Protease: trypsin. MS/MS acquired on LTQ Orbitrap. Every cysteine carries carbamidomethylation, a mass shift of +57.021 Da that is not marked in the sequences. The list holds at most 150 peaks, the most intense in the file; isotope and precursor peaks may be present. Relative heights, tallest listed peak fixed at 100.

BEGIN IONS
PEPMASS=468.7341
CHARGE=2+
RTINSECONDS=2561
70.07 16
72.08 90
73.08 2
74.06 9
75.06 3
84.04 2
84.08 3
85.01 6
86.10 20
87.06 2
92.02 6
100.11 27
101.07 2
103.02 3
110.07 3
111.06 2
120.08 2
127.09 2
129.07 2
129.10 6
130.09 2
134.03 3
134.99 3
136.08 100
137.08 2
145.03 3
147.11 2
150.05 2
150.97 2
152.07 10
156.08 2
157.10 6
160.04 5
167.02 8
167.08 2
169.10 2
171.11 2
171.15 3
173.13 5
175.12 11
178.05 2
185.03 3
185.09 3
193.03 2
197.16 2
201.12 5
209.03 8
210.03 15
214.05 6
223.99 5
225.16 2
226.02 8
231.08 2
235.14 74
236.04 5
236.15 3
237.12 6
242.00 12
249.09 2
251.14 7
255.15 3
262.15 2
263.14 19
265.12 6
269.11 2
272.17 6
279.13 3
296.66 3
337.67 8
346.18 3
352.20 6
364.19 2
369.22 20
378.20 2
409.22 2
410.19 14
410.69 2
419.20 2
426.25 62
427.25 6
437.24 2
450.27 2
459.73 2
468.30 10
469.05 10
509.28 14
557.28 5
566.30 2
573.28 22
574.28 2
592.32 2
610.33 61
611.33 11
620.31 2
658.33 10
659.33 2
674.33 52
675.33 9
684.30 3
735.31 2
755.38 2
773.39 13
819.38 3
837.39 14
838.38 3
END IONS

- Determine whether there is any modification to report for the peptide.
  Yes. Modification(s): oxidation on M4.

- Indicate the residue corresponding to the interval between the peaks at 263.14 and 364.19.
  The step is 101.05; threonine (T) has residue mass 101.05 and matches it.

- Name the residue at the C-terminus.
  Arginine (R).

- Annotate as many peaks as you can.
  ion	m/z
y1 +R	175.12
y2 +P	272.17
y3 +P	369.22
y4 +G	426.25
y5 +M[+15.9949]	573.28
y6 +T	674.33
y6(2+)	337.67
y7 +Y	837.39
y7(2+)	419.20
b2 +VY	263.14
b3 +T	364.19
y2-NH3	255.15
y3-NH3	352.20
y4-NH3	409.22
y5-CH4SO	509.28
y6-CH4SO	610.33
y7-CH4SO	773.39
y7-H2O	819.38
y7-H2O(2+)	410.19
b3-H2O	346.18
a2	235.14
p-H2O(2+)	459.73
internal-TM[+15.9949]-H2O	231.08
internal-YT-CO	237.12
internal-TM[+15.9949]	249.09
internal-YT	265.12
imm(P)	70.07
imm(V)	72.08
imm(T)	74.06
imm(Y)	136.08
imm(V)+i	73.08
imm(Y)+i	137.08
a2+i	236.15
y7-H2O(2+)+i	410.69
y4+i	427.25
y5+i	574.28
y6-CH4SO+i	611.33
y6+i	675.33

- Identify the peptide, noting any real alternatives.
  VYTM[+15.9949]GPPR
Certainty: almost certain
Competing matches: n/a